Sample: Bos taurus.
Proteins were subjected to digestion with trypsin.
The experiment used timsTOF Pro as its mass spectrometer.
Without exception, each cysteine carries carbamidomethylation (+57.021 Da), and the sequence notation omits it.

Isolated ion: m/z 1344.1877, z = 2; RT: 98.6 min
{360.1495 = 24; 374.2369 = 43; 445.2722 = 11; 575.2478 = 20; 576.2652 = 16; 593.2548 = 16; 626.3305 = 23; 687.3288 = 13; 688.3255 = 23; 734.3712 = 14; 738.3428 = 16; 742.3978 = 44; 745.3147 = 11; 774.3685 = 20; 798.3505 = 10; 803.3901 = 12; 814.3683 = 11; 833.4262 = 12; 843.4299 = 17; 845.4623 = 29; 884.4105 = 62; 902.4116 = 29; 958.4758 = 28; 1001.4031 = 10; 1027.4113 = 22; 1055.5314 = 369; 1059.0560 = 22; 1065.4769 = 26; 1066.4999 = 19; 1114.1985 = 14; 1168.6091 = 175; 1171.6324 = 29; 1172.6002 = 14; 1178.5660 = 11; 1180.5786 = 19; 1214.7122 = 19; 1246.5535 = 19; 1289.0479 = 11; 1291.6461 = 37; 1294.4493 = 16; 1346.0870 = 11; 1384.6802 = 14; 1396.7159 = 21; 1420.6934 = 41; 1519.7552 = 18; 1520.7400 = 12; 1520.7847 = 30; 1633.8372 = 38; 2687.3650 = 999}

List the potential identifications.
DFPDVLSGAYIIEVIPDTPAEAGGLK
ID confidence: 99%

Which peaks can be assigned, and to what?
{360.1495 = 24 b3; 374.2369 = 43 y4; 445.2722 = 11 y5; 575.2478 = 20 none; 576.2652 = 16 none; 593.2548 = 16 none; 626.3305 = 23 none; 687.3288 = 13 b6; 688.3255 = 23 none; 734.3712 = 14 none; 738.3428 = 16 none; 742.3978 = 44 y8; 745.3147 = 11 none; 774.3685 = 20 b7; 798.3505 = 10 none; 803.3901 = 12 none; 814.3683 = 11 none; 833.4262 = 12 none; 843.4299 = 17 none; 845.4623 = 29 none; 884.4105 = 62 b9-H2O; 902.4116 = 29 b9; 958.4758 = 28 y10; 1001.4031 = 10 none; 1027.4113 = 22 none; 1055.5314 = 369 y11; 1059.0560 = 22 none; 1065.4769 = 26 b10; 1066.4999 = 19 none; 1114.1985 = 14 none; 1168.6091 = 175 y12; 1171.6324 = 29 none; 1172.6002 = 14 none; 1178.5660 = 11 b11; 1180.5786 = 19 none; 1214.7122 = 19 none; 1246.5535 = 19 none; 1289.0479 = 11 none; 1291.6461 = 37 b12; 1294.4493 = 16 none; 1346.0870 = 11 none; 1384.6802 = 14 none; 1396.7159 = 21 y14; 1420.6934 = 41 b13; 1519.7552 = 18 b14; 1520.7400 = 12 none; 1520.7847 = 30 none; 1633.8372 = 38 none; 2687.3650 = 999 precursor}

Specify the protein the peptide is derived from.
Serine protease HTRA1 (HTRA1, F1N152), residues 411 to 436.

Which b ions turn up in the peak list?
b3, b6, b7, b9, b10, b11, b12, b13 and b14.

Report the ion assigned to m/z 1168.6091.
m/z 1168.6091, ion y12, the last 12 residues (IPDTPAEAGGLK), charge 1+.

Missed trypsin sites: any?
No site was missed.